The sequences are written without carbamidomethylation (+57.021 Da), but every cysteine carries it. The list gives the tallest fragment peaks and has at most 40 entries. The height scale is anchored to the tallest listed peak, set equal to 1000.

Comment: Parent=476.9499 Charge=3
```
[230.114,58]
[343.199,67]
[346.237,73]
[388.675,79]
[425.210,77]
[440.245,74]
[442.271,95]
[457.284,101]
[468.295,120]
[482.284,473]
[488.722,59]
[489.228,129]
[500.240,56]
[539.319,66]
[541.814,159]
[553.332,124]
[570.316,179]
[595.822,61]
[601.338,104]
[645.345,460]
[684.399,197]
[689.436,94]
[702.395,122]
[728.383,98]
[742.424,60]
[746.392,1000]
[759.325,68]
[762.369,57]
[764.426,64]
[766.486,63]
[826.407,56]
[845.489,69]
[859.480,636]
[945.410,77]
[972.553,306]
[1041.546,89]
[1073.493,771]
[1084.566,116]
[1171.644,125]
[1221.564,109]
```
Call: KVTQIITYHLGR [very strong]
Calculated monoisotopic mass: 1427.8249 Da | Precursor mass error: +2.1 ppm | Intensity explained: 55% | Residues the ladder does not order: K1-V2, T3-Q4, H9-R12
Peak assignments: 230.11 is internal TQ | 343.20 is internal TQI | 440.25 is b4-NH3 | 457.28 is b4 | 482.28 is y4 | 541.81 is y9-H2O++ | 553.33 is b5-NH3 | 601.34 is y10++ | 645.35 is y5 | 728.38 is y6-H2O | 746.39 is y6 | 766.49 is b7-H2O | 859.48 is y7 | 972.55 is y8

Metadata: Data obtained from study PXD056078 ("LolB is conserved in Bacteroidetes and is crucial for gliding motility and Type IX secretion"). Sample source (organism): Flavobacterium johnsoniae. Proteins were cut into peptides with trypsin. Instrument = timsTOF Pro.